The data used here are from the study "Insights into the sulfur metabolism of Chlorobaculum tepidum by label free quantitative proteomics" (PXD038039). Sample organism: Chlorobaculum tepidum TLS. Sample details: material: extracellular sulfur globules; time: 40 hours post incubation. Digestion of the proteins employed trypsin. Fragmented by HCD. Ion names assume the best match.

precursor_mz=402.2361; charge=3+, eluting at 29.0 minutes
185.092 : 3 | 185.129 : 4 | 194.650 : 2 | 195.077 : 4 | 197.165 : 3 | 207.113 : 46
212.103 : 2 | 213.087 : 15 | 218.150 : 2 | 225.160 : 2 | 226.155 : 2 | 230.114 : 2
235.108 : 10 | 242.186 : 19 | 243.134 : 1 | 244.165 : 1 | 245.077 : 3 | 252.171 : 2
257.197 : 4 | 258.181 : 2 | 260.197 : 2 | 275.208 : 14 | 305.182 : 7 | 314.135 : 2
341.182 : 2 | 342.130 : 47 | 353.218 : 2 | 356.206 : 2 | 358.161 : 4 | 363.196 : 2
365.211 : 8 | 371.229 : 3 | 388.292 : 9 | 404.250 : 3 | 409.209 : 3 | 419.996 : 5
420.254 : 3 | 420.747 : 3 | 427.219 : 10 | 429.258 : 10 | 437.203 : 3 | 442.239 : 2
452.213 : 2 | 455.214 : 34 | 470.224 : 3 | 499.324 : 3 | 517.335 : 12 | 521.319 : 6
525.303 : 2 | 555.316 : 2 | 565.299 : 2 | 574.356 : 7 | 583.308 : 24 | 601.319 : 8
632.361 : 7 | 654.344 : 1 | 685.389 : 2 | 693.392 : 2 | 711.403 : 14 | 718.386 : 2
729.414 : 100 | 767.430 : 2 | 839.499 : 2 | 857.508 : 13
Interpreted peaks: 275.208 y2; 388.292 y3; 194.650 y3^2; 517.335 y4; 632.361 y5; 729.414 y6; 365.211 y6^2; 857.508 y7; 429.258 y7^2; 521.319 y9^2; 235.108 b2; 409.209 b7^2; 257.197 y2-18; 258.181 y2-17; 499.324 y4-18; 711.403 y6-18; 356.206 y6-18^2; 839.499 y7-18; 420.254 y7-18^2; 420.747 y7-17^2; 207.113 a2; 185.092 internal PD-28; 185.129 internal AL; 213.087 internal PD; 226.155 internal KP; 242.186 internal LK; 243.134 internal EL; 245.077 internal DE; 341.182 internal KPD; 342.130 internal PDE; 353.218 internal ELK-18; 358.161 internal DEL; 371.229 internal ELK; 455.214 internal PDEL; 470.224 internal KPDE; 583.308 internal PDELK
Leading candidate: YALKPDELKK
Chance of being right: 99%
Other contenders: n/a
Mods: none | Calculated monoisotopic mass: 1203.6863 Da | Precursor error: +0.1 ppm | Cleavages seen: 8 of 9 | Neutral mass: 1203.686 Da